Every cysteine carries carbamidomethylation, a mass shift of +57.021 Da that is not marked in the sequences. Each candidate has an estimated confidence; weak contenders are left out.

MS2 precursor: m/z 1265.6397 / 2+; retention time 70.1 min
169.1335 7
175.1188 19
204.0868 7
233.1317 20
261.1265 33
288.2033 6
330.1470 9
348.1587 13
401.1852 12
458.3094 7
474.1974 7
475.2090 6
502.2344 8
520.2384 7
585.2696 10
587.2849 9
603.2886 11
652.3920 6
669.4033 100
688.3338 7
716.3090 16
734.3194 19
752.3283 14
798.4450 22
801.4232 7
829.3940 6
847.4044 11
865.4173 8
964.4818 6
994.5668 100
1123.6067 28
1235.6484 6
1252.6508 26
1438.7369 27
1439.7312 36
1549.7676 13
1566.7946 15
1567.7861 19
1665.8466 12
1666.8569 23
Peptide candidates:
* M[Oxidation]LSATTMIVQWEEPVEPNGLIR, 99%
Chemical formula: C111H180N28O35S2 | Calculated mass: 2529.2607 Da | Precursor error: +1.6 ppm | Intensity explained: 88% | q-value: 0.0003 | Measured neutral mass: 2529.265 Da | Residues whose order the peaks leave open: M1-L2, A4-T5, T6-M7, P14-V15, P17-N18, G19-L20
Interpreted peaks:
m/z 175.1188: y1
m/z 288.2033: y2
m/z 458.3094: y4
m/z 669.4033: y6
m/z 798.4450: y7
m/z 994.5668: y9
m/z 1123.6067: y10
m/z 1252.6508: y11
m/z 1438.7369: y12
m/z 1566.7946: y13
m/z 1665.8466: y14
m/z 261.1265: b2
m/z 348.1587: b3
m/z 520.2384: b5
m/z 752.3283: b7
m/z 865.4173: b8
m/z 964.4818: b9
m/z 1549.7676: y13-NH3
m/z 330.1470: b3-H2O
m/z 401.1852: b4-H2O
m/z 502.2344: b5-H2O
m/z 603.2886: b6-H2O
m/z 688.3338: b7-CH4SO
m/z 734.3194: b7-H2O
m/z 847.4044: b8-H2O
m/z 233.1317: a2
m/z 1439.7312: y12 13C
m/z 1567.7861: y13 13C
m/z 1666.8569: y14 13C

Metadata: The study's record names Mus musculus and Rattus norvegicus. Digestion was done with trypsin.